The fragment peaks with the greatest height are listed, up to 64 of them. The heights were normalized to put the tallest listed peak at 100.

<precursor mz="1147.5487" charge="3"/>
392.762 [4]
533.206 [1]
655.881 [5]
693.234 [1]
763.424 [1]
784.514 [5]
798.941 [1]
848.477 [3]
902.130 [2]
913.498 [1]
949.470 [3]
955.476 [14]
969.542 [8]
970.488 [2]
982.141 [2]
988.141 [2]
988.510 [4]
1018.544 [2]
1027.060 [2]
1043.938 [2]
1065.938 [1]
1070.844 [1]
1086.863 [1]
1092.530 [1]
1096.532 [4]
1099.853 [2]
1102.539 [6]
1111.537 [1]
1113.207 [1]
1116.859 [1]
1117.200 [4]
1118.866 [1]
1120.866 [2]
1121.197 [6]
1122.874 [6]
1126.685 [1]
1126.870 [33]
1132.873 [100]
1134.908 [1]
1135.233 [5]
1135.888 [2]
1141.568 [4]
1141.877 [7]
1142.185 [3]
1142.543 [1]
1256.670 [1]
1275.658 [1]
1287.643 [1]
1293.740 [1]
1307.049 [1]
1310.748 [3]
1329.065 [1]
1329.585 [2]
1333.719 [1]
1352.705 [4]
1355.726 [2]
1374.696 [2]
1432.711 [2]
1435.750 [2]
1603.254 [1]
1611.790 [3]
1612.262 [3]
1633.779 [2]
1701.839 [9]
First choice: VSC[Carbamidomethyl]ADC[Carbamidomethyl]PTPYAKDLEVASQPQVSDVLAVARR + a potassium ion in place of a proton (+37.956 Da) (site open) [40%]; alternatively another sequence or form [60%]
Precursor neutral mass: 3439.624 Da
Peak annotations: 969.54: y18++, 1141.88: precursor-NH3+++, 655.88: y12++, 784.51: y7, 392.76: y7++, 1310.75: y12, 848.48: y16++, 1633.78: b30++, 1018.54: y19-NH3++, 1435.75: y26++, 1027.06: y19++, 1355.73: y25++, 1293.74: y12-NH3, 1329.07: b24++, 1065.94: b19++, 763.42: y14++, 798.94: y15++, 1256.67: y23++

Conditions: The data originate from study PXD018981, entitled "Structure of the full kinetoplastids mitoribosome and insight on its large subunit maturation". The study covers Leishmania tarentolae and Trypanosoma cruzi cruzi. The sample was digested using trypsin. Run on Q Exactive.